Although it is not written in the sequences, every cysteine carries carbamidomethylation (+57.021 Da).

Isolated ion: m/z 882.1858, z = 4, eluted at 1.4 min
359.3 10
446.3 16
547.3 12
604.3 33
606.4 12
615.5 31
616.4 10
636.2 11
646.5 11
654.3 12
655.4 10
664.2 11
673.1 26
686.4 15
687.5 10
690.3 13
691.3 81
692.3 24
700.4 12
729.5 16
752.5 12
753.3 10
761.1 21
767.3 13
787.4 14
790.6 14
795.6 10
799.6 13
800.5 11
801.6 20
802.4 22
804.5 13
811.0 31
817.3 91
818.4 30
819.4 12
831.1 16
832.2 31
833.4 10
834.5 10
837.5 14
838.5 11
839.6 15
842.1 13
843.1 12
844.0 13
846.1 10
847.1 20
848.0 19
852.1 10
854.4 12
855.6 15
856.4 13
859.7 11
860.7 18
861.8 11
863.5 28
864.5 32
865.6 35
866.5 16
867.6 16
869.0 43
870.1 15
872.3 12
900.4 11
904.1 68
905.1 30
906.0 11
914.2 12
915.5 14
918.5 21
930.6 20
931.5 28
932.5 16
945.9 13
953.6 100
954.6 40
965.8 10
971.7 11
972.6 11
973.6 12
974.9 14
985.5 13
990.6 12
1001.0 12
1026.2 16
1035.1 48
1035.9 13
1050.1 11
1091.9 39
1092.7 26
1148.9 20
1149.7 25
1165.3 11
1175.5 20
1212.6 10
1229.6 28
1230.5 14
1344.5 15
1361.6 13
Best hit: NPALITM(ox)FDRPTFSAGAVYIDPDVNISGTSPSR - 0.99
Mods: oxidation on M7; Formula: C155H241N41O51S; Theoretical neutral mass: 3524.7246 Da; Error: -3.0 ppm; Intensity explained: 34%; Bonds covered: 14 of 32
Fragment matches:
y3	359.3
y4	446.3
y5	547.3
y6	604.3
y7	691.3
y9	918.5
y12	1229.6
y12(2+)	615.5
y13	1344.5
y15(2+)	811.0
b10	1175.5
b13(2+)	761.1
b17(2+)	904.1
b18(2+)	953.6
b19(2+)	1035.1
b20(2+)	1091.9
b25(2+)	1361.6
y8-17	787.4
y9-18	900.4
y12-17	1212.6
b14(2+) or y8	804.5
y7 isotope	692.3
y12 isotope	1230.5

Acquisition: Cells pelleted and boiled in SDS buffer; SDS-PAGE with six gel slices per lane; TCEP reduction, iodoacetamide alkylation, trypsin digestion; label-free HPLC-ESI-MS/MS on an LTQ Orbitrap Velos Pro. Protease used: trypsin. The spectra were recorded on LTQ Orbitrap Velos. The fragment scans are low resolution (about ±0.5 m/z).